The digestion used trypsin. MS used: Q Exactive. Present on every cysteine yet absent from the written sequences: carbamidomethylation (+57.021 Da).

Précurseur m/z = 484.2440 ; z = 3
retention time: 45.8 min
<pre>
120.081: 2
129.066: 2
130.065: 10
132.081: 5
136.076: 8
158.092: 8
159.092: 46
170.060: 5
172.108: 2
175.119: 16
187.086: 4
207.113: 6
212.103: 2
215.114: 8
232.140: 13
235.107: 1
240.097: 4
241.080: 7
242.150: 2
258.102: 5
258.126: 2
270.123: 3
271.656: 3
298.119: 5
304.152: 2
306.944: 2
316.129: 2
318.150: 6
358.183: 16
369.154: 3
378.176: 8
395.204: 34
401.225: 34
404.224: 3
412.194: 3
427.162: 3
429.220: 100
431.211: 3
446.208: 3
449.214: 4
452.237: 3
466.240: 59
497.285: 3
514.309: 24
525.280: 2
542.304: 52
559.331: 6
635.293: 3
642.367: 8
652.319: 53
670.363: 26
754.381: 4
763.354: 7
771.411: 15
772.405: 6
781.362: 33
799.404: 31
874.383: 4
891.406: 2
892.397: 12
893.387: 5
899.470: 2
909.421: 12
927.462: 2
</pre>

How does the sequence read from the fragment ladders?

From precursor m/z 484.2440 and charge 3+, the neutral mass comes to 1449.710 Da.

y-ion series, C-terminus onward, starting at 19.018 (water plus a proton):
y1 175.119: +156.101 = R
y2 232.140: +57.021 = G
y3 395.204: +163.064 = Y
y4 466.240: +71.036 = A
y5 652.319: +186.079 = W
y6 781.362: +129.043 = E
y7 909.421: +128.059 = Q
From the final y ion to the whole peptide (MH+): 541.30 = a gap that this step does not resolve

b ladder, read from the N-terminal end, beginning with a proton (1.007):
b? 358.183: +357.176 = a gap that this step does not resolve
b? 429.220: +71.037 = A
b? 542.304: +113.084 = L/I
b? 670.363: +128.059 = Q
b? 799.404: +129.041 = E

Reading, N- to C-terminus: [357.176]ALQEWAYGR (unresolved stretches are given as masses). Leu and Ile weigh the same, so both are written L.

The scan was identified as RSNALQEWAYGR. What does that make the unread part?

357.176: RSN, 357.176 by calculation
Total: 1449.711 Da calculated, 1449.710 Da from the precursor.

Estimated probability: 99%
Identified fragments: y1 = 175.119 | y2 = 232.140 | y3 = 395.204 | y4 = 466.240 | y5 = 652.319 | y6 = 781.362 | y7 = 909.421 | b3 = 358.183 | b4 = 429.220 | b4++ = 215.114 | b5 = 542.304 | b5++ = 271.656 | b6 = 670.363 | b7 = 799.404 | y1-NH3 = 158.092 | y3-NH3 = 378.176 | y4-NH3 = 449.214 | y5-NH3 = 635.293 | y5-NH3++ = 318.150 | y6-H2O = 763.354 | y7-H2O = 891.406 | y7-NH3 = 892.397 | y7-H2O++ = 446.208 | b4-NH3 = 412.194 | b5-NH3 = 525.280 | a4 = 401.225 | a5 = 514.309 | a6 = 642.367 | a7 = 771.411 | internal AY-CO = 207.113 | internal AY = 235.107 | internal LQ = 242.150 | internal WA = 258.126 | internal EW-H2O = 298.119 | internal EW = 316.129 | imm Y = 136.076 | imm W = 159.092 | a7 isotope = 772.405 | y7-NH3 isotope = 893.387